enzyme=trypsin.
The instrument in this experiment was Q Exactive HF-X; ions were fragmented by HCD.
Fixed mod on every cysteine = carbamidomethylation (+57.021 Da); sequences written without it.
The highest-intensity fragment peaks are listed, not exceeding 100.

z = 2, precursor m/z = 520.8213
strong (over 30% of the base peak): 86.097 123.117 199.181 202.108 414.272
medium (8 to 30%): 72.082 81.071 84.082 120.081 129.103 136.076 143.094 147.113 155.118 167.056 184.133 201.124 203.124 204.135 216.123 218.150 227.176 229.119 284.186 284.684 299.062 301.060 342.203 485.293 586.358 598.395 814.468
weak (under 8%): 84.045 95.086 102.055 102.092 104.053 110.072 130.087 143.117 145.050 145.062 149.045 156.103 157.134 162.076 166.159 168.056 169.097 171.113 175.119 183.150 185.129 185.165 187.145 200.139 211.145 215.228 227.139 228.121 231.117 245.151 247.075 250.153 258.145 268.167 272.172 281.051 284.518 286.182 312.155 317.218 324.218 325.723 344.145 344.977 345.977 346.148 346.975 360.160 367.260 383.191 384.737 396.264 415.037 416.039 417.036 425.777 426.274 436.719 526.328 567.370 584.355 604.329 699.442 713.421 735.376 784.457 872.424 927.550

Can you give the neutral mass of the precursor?
1039.628 Da, from (m/z − 1.00728) × 2.

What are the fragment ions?
- 147.113: y1 +K
- 204.135: y2 +G
- 317.218: y3 +I
- 414.272: y4 +P
- 586.358: y6 +TA
- 699.442: y7 +L
- 814.468: y8 +D
- 927.550: y9 +I
- 227.176: b2 +II
- 342.203: b3 +D
- 129.103: y1-H2O
- 130.087: y1-NH3
- 396.264: y4-H2O
- 199.181: a2
- 268.167: internal PIG
- 84.082: imm. K-NH3
- 86.097: imm. L/I

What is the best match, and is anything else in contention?
IIDLTAPIGK
Match confidence: firm
Probably mixed in: SGLADPLAGLK (2+, m/z 521.30): b2 145.062, b3 258.145, y6 598.395, y7 713.421, y8 784.457